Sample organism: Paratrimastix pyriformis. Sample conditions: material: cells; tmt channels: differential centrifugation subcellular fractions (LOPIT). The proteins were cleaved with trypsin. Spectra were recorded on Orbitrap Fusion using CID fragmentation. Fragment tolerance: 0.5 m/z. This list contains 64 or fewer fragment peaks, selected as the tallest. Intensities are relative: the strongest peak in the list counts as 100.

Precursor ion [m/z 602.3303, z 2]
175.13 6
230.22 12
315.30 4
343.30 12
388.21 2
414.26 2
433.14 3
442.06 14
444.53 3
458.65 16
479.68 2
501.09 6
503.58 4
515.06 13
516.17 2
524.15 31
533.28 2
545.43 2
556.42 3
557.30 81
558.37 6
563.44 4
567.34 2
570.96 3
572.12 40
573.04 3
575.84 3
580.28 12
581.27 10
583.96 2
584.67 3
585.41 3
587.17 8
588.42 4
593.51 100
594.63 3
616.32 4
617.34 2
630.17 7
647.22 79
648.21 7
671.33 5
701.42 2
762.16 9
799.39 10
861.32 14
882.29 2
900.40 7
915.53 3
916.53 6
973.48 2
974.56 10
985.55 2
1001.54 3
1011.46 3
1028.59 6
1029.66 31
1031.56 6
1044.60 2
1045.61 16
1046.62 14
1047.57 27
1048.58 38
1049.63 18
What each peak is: 175.13 y(1) +R; 647.22 y(5); 762.16 y(6) +D; 861.32 y(7) +V; 343.30 b(1) +(+229.16)-L; 442.06 b(2) +V; 557.30 b(3) +D; 671.33 b(4) +N; 799.39 b(5) +Q; 900.40 b(6) +T; 1029.66 b(7) +E; 630.17 y(5)-NH3; 1011.46 b(7)-H2O; 414.26 a(2); 1001.54 a(7); 593.51 prec-H2O(2+); 558.37 b(3) iso1; 648.21 y(5) iso1
Proposed sequence: (+229.16)-LVDNQTER
Probability correct: 0.99
Chemical formula: C47[13C]4H87N14[15N]O18 | Precursor error: +0.2 ppm | Backbone bonds with an ion: 7 of 7 | Protein match: protein disulfide-isomerase (PAPYR_3746, A0ABQ8ULF6) | Protein positions: 278-285 | Organism: Paratrimastix pyriformis